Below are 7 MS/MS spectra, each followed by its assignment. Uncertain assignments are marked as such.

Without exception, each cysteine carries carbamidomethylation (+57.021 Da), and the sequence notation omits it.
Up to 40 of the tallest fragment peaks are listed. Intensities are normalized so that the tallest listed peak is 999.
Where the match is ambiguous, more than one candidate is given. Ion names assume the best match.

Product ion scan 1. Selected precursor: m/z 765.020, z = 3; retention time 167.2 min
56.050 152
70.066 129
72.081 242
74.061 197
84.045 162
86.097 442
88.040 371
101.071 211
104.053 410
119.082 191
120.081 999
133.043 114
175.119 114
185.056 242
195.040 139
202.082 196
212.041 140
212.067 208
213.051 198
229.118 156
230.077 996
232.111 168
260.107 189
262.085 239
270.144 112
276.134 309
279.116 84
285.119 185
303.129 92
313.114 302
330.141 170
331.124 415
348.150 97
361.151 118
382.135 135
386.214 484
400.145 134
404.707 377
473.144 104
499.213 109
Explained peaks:
| m/z | ion |
|---|---|
| 175.119 | y_1 +R |
| 386.214 | y_3 +PN |
| 404.707 | y_7++ |
| 230.077 | b_2 +DN |
| 331.124 | b_3 +T |
| 212.067 | b_2-H2O |
| 213.051 | b_2-NH3 |
| 313.114 | b_3-H2O |
| 473.144 | b_4-H2O |
| 88.040 | a_1 |
| 202.082 | a_2 |
| 303.129 | a_3 |
| 229.118 | int. VE |
| 232.111 | int. CV-CO |
| 260.107 | int. CV |
| 262.085 | int. TC |
| 276.134 | int. FQ |
| 279.116 | int. FM |
| 361.151 | int. TCV |
| 70.066 | imm. P |
| 72.081 | imm. V |
| 74.061 | imm. T |
| 84.045 | imm. E-H2O |
| 86.097 | imm. L/I |
| 101.071 | imm. Q |
| 104.053 | imm. M |
| 120.081 | imm. F |
| 133.043 | imm. C(cam) |
Putative peptide: DNTCVVEFQFMLPTSHPNR with an M+1 precursor (low, 55%); alternatively DNTCVVEFQ(deam)FMLPTSHPNR (very low, 35%)
Deamidation and a 13C precursor both add about 1 Da.

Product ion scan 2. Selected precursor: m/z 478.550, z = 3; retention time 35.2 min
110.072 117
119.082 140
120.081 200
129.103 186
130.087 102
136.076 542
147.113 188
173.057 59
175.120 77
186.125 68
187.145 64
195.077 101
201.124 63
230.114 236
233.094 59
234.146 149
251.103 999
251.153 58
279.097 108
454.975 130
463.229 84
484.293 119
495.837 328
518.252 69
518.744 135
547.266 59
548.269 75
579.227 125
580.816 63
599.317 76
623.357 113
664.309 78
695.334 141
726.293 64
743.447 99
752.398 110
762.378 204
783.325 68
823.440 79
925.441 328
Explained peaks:
| m/z | ion |
|---|---|
| 147.113 | y_1 +K |
| 234.146 | y_2 +S |
| 484.293 | y_4 +HI |
| 599.317 | y_5 +D |
| 762.378 | y_6 +Y |
| 925.441 | y_7 +Y |
| 463.229 | y_7++ |
| 279.097 | b_2 +DY |
| 129.103 | y_1-H2O |
| 130.087 | y_1-NH3 |
| 518.252 | y_8-H2O++ |
| 518.744 | y_8-NH3++ |
| 251.103 | a_2 |
| 201.124 | int. IS |
| 230.114 | int. TQ |
| 251.153 | int. HI |
| 110.072 | imm. H |
| 136.076 | imm. Y |
Putative peptide: DYTQYYDHISK with an M+1 precursor (low, 60%); alternatively DYTQ(deam)YYDHISK (very low, 30%)
Deamidation and a 13C precursor both add about 1 Da.

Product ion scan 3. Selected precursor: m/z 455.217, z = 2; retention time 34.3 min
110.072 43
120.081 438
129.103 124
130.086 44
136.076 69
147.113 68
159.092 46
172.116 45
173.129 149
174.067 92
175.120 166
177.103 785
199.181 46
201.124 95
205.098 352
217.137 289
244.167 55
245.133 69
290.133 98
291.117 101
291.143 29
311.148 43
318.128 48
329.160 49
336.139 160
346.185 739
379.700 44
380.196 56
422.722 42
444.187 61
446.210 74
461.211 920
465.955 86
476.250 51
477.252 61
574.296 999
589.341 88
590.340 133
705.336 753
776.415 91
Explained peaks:
| m/z | ion |
|---|---|
| 175.120 | y_1 +R |
| 346.185 | y_3 +GN |
| 461.211 | y_4 +N(deam) |
| 574.296 | y_5 +I |
| 705.336 | y_6 +M |
| 205.098 | b_2 +GF |
| 336.139 | b_3 +M |
| 329.160 | y_3-NH3 |
| 444.187 | y_4-NH3 |
| 318.128 | b_3-H2O |
| 177.103 | a_2 |
| 446.210 | precursor-H2O++ |
| 217.137 | int. MI-CO |
| 245.133 | int. MI |
| 120.081 | imm. F |
Putative peptide: GFMIN(deam)GNR (very high, 98%)

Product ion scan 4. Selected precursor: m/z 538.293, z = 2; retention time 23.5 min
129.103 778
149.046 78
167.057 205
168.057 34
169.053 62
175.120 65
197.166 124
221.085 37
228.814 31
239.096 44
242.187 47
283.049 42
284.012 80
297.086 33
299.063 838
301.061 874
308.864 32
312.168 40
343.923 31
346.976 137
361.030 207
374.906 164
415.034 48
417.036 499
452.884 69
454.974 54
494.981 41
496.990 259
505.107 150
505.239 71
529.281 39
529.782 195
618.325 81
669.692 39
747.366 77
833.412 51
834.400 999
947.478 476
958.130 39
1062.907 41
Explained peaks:
| m/z | ion |
|---|---|
| 175.120 | y_1 +R |
| 505.239 | y_4 +SNQ(deam) |
| 618.325 | y_5 +L |
| 747.366 | y_6 +E |
| 834.400 | y_7 +S |
| 947.478 | y_8 +L |
| 242.187 | b_2 +KL |
| 529.782 | precursor-NH3++ |
Putative peptide: KLSELSNQ(deam)R (high, 90%); alternatively KLSELSN(deam)QR (very low, 5%)
Same sequence; the site is what is uncertain.

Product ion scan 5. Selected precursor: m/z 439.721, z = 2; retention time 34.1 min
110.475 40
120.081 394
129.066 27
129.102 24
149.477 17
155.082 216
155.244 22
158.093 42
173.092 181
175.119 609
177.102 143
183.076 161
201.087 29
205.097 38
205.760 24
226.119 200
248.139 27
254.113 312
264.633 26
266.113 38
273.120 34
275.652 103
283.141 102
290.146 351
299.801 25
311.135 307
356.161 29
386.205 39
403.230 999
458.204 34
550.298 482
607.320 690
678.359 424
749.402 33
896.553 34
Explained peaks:
| m/z | ion |
|---|---|
| 175.119 | y_1 +R |
| 290.146 | y_2 +D |
| 403.230 | y_3 +L |
| 550.298 | y_4 +F |
| 275.652 | y_4++ |
| 607.320 | y_5 +G |
| 678.359 | y_6 +A |
| 201.087 | b_2 +EA |
| 158.093 | y_1-NH3 |
| 273.120 | y_2-NH3 |
| 386.205 | y_3-NH3 |
| 183.076 | b_2-H2O |
| 254.113 | b_3-H2O |
| 311.135 | b_4-H2O |
| 458.204 | b_5-H2O |
| 173.092 | a_2 |
| 129.066 | int. AG |
| 177.102 | int. GF-CO |
| 205.097 | int. GF |
| 120.081 | imm. F |
Putative peptide: EAAGFLDR (very high, 99%)

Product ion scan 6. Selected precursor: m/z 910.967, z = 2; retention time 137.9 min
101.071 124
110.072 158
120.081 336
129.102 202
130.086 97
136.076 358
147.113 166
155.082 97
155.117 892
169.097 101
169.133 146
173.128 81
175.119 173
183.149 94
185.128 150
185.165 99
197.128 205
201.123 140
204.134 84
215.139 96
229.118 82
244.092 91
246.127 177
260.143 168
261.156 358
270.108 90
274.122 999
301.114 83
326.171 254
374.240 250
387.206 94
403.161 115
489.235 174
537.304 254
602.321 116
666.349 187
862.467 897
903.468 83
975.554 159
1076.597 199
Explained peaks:
| m/z | ion |
|---|---|
| 147.113 | y_1 +K |
| 204.134 | y_2 +G |
| 261.156 | y_3 +G |
| 374.240 | y_4 +L |
| 537.304 | y_5 +Y |
| 666.349 | y_6 +E |
| 862.467 | y_8 +PV |
| 975.554 | y_9 +L |
| 1076.597 | y_10 +T |
| 274.122 | b_2 +(carb)-VM |
| 387.206 | b_3 +I |
| 129.102 | y_1-H2O |
| 130.086 | y_1-NH3 |
| 246.127 | a_2 |
| 169.133 | int. PV-CO |
| 197.128 | int. PV |
| 201.123 | int. ID-CO |
| 215.139 | int. TL |
| 229.118 | int. ID |
| 244.092 | int. NE |
| 326.171 | int. PVE |
| 489.235 | int. PVEY |
| 602.321 | int. PVEYL |
| 136.076 | imm. Y |
Putative peptide: (carb)-VMIDNETLPVEYLGGK (very high, 99%)

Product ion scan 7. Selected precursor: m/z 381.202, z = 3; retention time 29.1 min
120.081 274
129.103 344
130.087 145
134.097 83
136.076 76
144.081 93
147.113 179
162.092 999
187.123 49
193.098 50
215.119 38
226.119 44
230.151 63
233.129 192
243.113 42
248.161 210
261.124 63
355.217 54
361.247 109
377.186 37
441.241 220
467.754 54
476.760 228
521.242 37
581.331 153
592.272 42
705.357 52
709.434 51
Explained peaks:
| m/z | ion |
|---|---|
| 147.113 | y_1 +K |
| 248.161 | y_2 +T |
| 361.247 | y_3 +L |
| 581.331 | y_5 +GY |
| 355.217 | y_6++ +K |
| 441.241 | y_8++ +GD |
| 476.760 | y_9++ +A |
| 261.124 | b_2 +(ac)-FA |
| 129.103 | y_1-H2O |
| 130.087 | y_1-NH3 |
| 230.151 | y_2-H2O |
| 467.754 | y_9-H2O++ |
| 243.113 | b_2-H2O |
| 162.092 | a_1 |
| 233.129 | a_2 |
| 120.081 | imm. F |
| 136.076 | imm. Y |
Putative peptide: (ac)-FAGDKGYLTK (very high, 99%)

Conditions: The specimen is from Homo sapiens. Enzyme used for proteolysis: trypsin. Fragmentation by HCD.